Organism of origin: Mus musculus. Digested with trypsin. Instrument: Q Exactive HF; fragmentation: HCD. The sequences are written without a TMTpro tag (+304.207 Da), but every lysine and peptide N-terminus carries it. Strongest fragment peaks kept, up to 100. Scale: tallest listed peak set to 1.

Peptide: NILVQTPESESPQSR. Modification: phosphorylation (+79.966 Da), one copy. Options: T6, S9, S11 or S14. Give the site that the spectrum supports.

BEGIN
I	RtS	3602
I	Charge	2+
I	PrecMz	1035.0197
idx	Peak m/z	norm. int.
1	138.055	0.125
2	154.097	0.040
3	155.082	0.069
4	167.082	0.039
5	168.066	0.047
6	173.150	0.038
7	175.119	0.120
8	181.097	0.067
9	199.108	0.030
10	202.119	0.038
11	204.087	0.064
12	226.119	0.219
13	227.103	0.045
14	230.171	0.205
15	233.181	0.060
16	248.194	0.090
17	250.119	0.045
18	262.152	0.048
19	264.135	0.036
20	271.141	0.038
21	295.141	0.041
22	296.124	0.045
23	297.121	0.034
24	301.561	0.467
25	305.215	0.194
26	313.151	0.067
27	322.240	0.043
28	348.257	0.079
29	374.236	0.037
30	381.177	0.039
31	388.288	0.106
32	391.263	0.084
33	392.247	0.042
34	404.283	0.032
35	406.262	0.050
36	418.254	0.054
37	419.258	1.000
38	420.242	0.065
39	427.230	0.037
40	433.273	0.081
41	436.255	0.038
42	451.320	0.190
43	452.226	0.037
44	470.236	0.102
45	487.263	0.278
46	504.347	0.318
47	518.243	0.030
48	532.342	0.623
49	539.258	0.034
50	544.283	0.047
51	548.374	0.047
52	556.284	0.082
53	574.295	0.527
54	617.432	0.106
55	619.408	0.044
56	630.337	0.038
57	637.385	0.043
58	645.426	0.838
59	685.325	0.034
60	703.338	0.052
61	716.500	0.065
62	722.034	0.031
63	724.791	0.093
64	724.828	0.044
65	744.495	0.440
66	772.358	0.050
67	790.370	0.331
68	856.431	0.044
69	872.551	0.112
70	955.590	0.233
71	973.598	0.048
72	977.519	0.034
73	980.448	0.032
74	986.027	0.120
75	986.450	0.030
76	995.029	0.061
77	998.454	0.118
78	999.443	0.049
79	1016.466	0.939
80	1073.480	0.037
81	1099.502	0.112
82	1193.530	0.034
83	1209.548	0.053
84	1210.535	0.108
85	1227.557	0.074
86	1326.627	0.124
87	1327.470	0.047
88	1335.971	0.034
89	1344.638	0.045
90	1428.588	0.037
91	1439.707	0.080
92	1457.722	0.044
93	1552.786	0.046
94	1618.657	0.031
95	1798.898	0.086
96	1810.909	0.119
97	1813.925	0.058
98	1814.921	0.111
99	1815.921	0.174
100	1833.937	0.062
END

The site is T6, that is, NILVQT[+79.9663]PESESPQSR. Supporting ion data: y7 at 790.370 and y9 at 1016.466. Fit: T6, not S9. T6 accounts for y5 at 574.295, y7 at 790.370 and y9 at 1016.466, which S11 cannot do. Compatible with y5 at 574.295, y7 at 790.370 and y9 at 1016.466: T6. Not compatible: S14.

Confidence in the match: 99%
Annotated peaks:
ion	m/z
y1	175.119
internal-PE-CO	199.108
internal-PQ	226.119
internal-PE	227.103
y2	262.152
internal-SPQ-H2O	295.141
whole tag	305.215
internal-SPQ	313.151
a1	391.263
b1	419.258
y4-NH3	470.236
y4	487.263
a2	504.347
b2	532.342
y5-H2O	556.284
y5	574.295
a3	617.432
b3	645.426
y6-H2O	685.325
y6	703.338
a4	716.500
b4	744.495
y7-H2O	772.358
y7	790.370
b5	872.551
b6-H3PO4	955.590
parent-H3PO4²⁺	986.027
y9-H2O	998.454
y9-NH3	999.443
y9	1016.466
y10-H3PO4	1099.502
y11-H3PO4	1227.557
y12-H3PO4	1326.627
y13-H3PO4	1439.707
y14-H3PO4	1552.786